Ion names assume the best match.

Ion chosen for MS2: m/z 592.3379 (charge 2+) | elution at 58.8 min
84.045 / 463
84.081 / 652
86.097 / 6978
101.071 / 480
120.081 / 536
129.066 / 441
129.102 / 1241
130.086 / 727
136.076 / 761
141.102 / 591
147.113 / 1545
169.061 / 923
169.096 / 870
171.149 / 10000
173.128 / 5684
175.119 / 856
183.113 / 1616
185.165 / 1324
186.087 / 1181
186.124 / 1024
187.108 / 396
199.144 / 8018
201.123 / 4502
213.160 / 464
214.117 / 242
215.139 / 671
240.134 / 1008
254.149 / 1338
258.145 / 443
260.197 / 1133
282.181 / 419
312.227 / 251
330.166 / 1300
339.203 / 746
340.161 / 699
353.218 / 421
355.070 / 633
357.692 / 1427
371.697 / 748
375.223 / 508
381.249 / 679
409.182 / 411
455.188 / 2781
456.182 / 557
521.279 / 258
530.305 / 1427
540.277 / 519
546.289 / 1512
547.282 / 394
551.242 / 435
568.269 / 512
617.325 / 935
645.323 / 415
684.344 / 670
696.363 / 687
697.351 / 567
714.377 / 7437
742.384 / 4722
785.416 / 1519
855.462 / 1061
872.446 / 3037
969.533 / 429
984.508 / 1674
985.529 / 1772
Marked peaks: 84.081 immonium K-17; 86.097 immonium L/I; 101.071 int(AG-28); 129.066 int(AG); 129.102 y1-18; 130.086 y1-17; 141.102 int(AP-28); 147.113 y1; 169.096 int(AP); 171.149 a2; 173.128 int(IS-28); 183.113 int(IS-18); 185.165 int(VI-28); 199.144 b2; 201.123 int(IS); 213.160 int(VI); 240.134 int(APA); 260.197 y2; 312.227 b3; 340.161 int(PAGN); 357.692 y7^2+; 375.223 y3; 381.249 b4-18; 455.188 int(PAGND); 546.289 y5; 568.269 int(PAGNDL); 617.325 y6; 696.363 y7-18; 697.351 y7-17; 714.377 y7; 785.416 y8; 872.446 y9; 985.529 y10
Best match: VVISAPAGNDLK
Reliability: 99%
PTMs: none; Formula: C52H90N14O17; Error: +0.3 ppm; Matched intensity: 73%; Bond coverage: 9 of 11; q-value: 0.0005; Precursor neutral mass: 1182.661 Da

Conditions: Recorded for this sample: organism: human gut metagenome; material: feces; clinical group: idiopathic REM sleep behaviour disorder. Proteolysis was carried out with trypsin. What were the spectra measured on? Q Exactive HF.